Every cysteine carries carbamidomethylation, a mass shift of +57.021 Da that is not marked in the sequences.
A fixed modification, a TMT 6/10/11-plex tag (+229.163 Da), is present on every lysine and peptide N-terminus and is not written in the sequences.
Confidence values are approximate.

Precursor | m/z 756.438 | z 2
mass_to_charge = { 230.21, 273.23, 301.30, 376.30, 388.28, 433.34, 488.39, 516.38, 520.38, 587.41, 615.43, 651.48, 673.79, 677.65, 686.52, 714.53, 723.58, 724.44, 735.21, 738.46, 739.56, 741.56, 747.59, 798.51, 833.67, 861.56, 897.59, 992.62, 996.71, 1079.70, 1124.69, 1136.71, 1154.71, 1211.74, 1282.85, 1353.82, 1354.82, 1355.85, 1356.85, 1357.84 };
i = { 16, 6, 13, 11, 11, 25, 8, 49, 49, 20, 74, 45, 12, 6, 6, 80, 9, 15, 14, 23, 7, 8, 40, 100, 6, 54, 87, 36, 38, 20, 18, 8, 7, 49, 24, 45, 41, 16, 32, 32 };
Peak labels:
y_1 376.30
y_2 433.34
y_3 520.38
y_4 651.48
y_5 798.51
y_6 897.59
y_7 996.71
y_8 1124.69
y_9 1211.74
b_1 301.30
b_2 388.28
b_3 516.38
b_4 615.43
b_5 714.53
b_6 861.56
b_7 992.62
b_8 1079.70
b_9 1136.71
a_1 273.23
a_3 488.39
a_4 587.41
a_5 686.52
a_6 833.67
precursor-H2O 2+ 747.59
Rank 1: ASQVVFMSGK [0.99]
Modifications: only the fixed ones; Share of listed intensity explained: 74%; Backbone bonds with an ion: 9 of 9; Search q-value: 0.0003; Source protein: Kinesin-like protein KIF14 (KIF14, Q15058); Protein positions: 377-386; Protein's organism: Homo sapiens; Observed mass: 1510.861 Da

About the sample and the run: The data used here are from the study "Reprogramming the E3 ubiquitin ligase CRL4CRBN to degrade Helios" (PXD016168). Sample species: Homo sapiens. Sample details: run type: fraction series; strain: Jurkat; material: cells; health: T-cell acute lymphoblastic leukemia cell line; time: 4 hours; tmt channels: vehicle (DMSO) x3, ALV1 1 µM, ALV2 1 µM; fraction: 13. Protease for the digest: trypsin. The mass spectrometer used was Orbitrap Fusion Lumos, with CID as the fragmentation method. Low-resolution MS/MS; allow 0.5 m/z on fragment masses.